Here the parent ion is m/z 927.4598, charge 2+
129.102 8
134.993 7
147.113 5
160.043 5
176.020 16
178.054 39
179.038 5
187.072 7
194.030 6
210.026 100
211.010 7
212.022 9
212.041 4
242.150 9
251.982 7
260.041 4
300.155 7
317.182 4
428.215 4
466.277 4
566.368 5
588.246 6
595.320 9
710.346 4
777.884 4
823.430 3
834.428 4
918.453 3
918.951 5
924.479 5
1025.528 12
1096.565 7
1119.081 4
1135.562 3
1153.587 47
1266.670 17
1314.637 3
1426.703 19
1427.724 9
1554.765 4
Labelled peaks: 147.113 is y1 +K | 466.277 is y3 +YR | 595.320 is y4 +E | 710.346 is y5 +D | 823.430 is y6 +I | 924.479 is y7 +T | 1025.528 is y8 +T | 1096.565 is y9 +A | 1153.587 is y10 +G | 1266.670 is y11 +I | 1426.703 is y12 +C(+57.02) | 1554.765 is y13 +Q | 777.884 is y13^2 | 834.428 is y14^2 +L | 187.072 is b2 +GE | 300.155 is b3 +L | 428.215 is b4 +Q | 588.246 is b5 +C(+57.02) | 129.102 is y1-18 | 918.453 is precursor-18^2 | 918.951 is precursor-17^2 | 242.150 is internal LQ | 1427.724 is y12+i
Match: GELQC(+57.02)IGATTIDEYRK (50%); GELQC(+57.02)IGATTLDEYRK (50%)
The I/L forms fit the peaks equally well.
Neutral mass: 1852.905 Da

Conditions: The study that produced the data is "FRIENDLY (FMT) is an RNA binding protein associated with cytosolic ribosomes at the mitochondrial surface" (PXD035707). The sample was sourced from Arabidopsis thaliana. Acquisition was done on Q Exactive.